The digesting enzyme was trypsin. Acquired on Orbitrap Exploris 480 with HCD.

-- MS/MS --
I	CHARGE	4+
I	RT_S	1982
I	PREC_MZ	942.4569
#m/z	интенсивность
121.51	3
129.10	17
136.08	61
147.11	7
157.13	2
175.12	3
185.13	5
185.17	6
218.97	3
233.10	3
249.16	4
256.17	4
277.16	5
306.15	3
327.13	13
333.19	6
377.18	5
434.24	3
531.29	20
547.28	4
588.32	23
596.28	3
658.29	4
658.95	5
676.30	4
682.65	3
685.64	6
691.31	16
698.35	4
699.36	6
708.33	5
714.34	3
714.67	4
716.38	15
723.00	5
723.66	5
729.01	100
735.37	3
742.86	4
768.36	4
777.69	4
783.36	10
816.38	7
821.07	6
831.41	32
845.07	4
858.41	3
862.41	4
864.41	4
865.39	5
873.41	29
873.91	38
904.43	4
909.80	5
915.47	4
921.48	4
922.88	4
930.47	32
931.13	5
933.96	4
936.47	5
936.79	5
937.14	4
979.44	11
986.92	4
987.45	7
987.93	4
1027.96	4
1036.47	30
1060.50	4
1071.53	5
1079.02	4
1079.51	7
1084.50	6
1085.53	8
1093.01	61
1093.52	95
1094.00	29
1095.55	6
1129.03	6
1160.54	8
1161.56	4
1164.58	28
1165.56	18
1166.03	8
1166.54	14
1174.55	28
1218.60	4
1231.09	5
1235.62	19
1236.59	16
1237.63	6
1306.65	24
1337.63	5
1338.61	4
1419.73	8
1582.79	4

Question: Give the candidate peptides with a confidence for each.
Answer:
* VIKSAAANAEHNYDM(ox)NPDNLYIAAAYVDQGPTWK, high, 99%

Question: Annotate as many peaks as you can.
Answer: 129.10 [y1-H2O] | 136.08 [Imm-Y] | 147.11 [y1] | 157.13 [internal IA-CO] | 185.13 [internal IA] | 185.17 [a2] | 249.16 [internal LY-CO] | 256.17 [internal IAA] | 277.16 [internal LY] | 306.15 [internal AAY] | 327.13 [internal NPD] | 333.19 [y2] | 377.18 [internal AAAY] | 434.24 [y3] | 531.29 [y4] | 588.32 [y5] | 691.31 [b19 3+] | 698.35 [y6-H2O] | 699.36 [y6-NH3] | 716.38 [y6] | 729.01 [b20 3+] | 742.86 [b14 2+] | 783.36 [b21 3+] | 816.38 [b15 2+] | 821.07 [b22 3+] | 831.41 [y7] | 864.41 [b16-H2O 2+] | 873.41 [b16 2+] | 873.91 [b16 2+ isotope] | 930.47 [y8] | 979.44 [b18 2+] | 1027.96 [b19-NH3 2+] | 1036.47 [b19 2+] | 1060.50 [b29 3+] | 1079.51 [b30 3+] | 1084.50 [b20-NH3 2+] | 1093.01 [b20 2+] | 1093.52 [y9] | 1164.58 [y10] | 1166.03 [b21-NH3 2+] | 1174.55 [b21 2+] | 1218.60 [y11-NH3] | 1231.09 [b22 2+] | 1235.62 [y11] | 1306.65 [y12] | 1337.63 [b25 2+] | 1419.73 [y13] | 1582.79 [y14]

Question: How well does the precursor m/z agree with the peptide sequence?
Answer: With a calculated m/z of 942.4506, the error comes to +6.7 ppm.

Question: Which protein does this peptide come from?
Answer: Large ribosomal subunit protein uL22 (rplV, A0A1M6G8B6, Desulfofundulus thermosubterraneus), residues 50 to 83.

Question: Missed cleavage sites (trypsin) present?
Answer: Missed sites: 1, after K3.